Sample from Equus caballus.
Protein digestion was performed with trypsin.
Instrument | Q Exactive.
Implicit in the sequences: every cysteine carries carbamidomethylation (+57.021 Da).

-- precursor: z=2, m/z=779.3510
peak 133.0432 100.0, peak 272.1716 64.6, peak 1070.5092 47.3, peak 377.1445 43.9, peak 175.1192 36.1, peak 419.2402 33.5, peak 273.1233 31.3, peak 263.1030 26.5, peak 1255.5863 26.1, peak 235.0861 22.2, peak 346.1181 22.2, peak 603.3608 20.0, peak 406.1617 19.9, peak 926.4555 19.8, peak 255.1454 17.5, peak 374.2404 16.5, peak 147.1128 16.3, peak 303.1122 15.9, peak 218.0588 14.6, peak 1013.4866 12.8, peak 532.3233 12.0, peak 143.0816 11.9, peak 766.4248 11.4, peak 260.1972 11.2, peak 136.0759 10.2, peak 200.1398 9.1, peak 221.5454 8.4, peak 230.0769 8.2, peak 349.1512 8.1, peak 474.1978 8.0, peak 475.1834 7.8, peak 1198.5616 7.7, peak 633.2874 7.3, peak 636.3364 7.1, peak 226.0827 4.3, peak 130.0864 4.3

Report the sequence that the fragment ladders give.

Given a precursor m/z of 779.3510 and a charge of 2+, the neutral mass equals 1556.687 Da.

y ions, from the C-terminus, starting at water plus a proton (19.018):
y1 175.1192: +156.1014 = R
y2 272.1716: +97.0524 = P
y3 419.2402: +147.0686 = F
y4 532.3233: +113.0831 = L/I
y5 603.3608: +71.0375 = A
y6 766.4248: +163.0640 = Y
y7 926.4555: +160.0307 = C(+57.02)
y8 1013.4866: +87.0311 = S
y9 1070.5092: +57.0226 = G
y10 1198.5616: +128.0524 = Q
y11 1255.5863: +57.0247 = G
The last y ion falls 302.11 short of MH+, which corresponds to an unresolved gap

Starting from a proton (1.007), the b series reads from the N-terminus:
b2 143.0816: +142.0743 = perhaps A + A
b3 303.1122: +160.0306 = C(+57.02)

These steps get as far as <142.0743>CGQGSCYALFPR, leaving the gaps open. Any L could be I.

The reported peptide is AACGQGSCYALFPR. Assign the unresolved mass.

AA accounts for the 142.0743 gap (calc. 142.074).
Whole peptide: calculated 1556.686 Da, measured 1556.687.

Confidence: near certain
Ion assignments: Imm-C(cam) = 133.0432 | y2 = 272.1716 | y9 = 1070.5092 | y1 = 175.1192 | y3 = 419.2402 | y11 = 1255.5863 | int(CGQ) = 346.1181 | y5 = 603.3608 | y7 = 926.4555 | y2-NH3 = 255.1454 | b3 = 303.1122 | int(CG) = 218.0588 | y8 = 1013.4866 | y4 = 532.3233 | b2 = 143.0816 | y6 = 766.4248 | Imm-Y = 136.0759 | y10 = 1198.5616